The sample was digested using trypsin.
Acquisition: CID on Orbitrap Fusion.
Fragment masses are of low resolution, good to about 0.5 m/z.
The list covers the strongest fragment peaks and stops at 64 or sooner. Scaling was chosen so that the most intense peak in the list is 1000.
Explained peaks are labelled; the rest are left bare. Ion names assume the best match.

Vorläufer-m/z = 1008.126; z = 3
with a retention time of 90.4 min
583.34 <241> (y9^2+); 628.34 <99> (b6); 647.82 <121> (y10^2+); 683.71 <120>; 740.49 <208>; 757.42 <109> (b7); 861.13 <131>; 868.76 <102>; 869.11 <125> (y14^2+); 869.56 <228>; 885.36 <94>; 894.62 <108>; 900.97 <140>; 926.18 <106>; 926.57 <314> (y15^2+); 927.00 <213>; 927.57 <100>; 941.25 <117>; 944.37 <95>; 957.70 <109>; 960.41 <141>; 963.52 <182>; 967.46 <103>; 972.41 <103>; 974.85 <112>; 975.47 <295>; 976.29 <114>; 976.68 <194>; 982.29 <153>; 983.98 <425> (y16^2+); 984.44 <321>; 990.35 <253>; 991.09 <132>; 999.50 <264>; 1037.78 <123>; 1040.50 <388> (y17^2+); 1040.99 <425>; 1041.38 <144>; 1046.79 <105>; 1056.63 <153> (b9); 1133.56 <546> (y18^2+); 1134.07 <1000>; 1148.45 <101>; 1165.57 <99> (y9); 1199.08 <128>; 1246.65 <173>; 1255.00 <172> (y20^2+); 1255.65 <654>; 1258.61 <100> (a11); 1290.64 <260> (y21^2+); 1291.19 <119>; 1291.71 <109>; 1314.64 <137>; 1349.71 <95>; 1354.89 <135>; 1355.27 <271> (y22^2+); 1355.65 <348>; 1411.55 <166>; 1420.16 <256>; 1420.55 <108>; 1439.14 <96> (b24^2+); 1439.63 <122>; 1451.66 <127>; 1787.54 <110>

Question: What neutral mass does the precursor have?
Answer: Result 3021.356 Da; calc: (m/z − 1.00728) × 3.

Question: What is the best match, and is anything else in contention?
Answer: ALEEANEWLDDNQEAEKEDFEEKLK
ID confidence: 99%